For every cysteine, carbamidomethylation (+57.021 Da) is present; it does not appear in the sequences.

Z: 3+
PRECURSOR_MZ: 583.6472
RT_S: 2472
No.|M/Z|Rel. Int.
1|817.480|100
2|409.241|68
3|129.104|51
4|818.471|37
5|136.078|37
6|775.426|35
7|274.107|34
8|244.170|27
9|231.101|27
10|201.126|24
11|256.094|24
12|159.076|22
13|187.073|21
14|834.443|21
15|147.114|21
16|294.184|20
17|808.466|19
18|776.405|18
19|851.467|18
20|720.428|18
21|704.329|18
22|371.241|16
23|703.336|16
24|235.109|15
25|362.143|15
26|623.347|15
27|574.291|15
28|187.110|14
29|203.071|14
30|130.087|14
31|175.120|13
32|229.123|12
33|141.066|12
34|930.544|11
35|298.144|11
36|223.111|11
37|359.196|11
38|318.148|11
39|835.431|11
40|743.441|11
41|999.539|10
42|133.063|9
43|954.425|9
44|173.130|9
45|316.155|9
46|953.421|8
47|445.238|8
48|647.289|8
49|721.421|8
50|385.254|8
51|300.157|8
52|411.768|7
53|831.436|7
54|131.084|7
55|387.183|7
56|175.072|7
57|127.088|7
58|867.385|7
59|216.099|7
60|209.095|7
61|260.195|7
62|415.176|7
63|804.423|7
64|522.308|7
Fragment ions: {"175.12": "y1 +R", "385.25": "y3 +PI", "522.31": "y4 +H", "720.43": "y6 +PT", "817.48": "y7 +P", "409.24": "y7++", "930.54": "y8 +L", "159.08": "b2 +AS", "274.11": "b3 +D", "387.18": "b4 +I", "141.07": "b2-H2O", "256.09": "b3-H2O", "131.08": "a2", "359.20": "a4", "300.16": "internal-DIA"}
Best candidate: ASDIAMTELPPTHPIR
Confidence: 99%
Formula: C76H125N21O24S
Calculated mass: 1747.8927 Da
Precursor error: +15.5 ppm
Share of listed intensity explained: 32%
Backbone bonds with an ion: 9 of 15
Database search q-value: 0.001
Protein's organism: Homo sapiens
Observed mass: 1747.920 Da
Peptide ends: one end was not made by the enzyme
Residues the ladder does not order: A1-S2, A5-E8, P11-T12, P14-I15

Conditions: The biological source of the sample is Homo sapiens. The proteins underwent trypsin digestion. The instrument in this experiment was Q Exactive; ions were fragmented by HCD.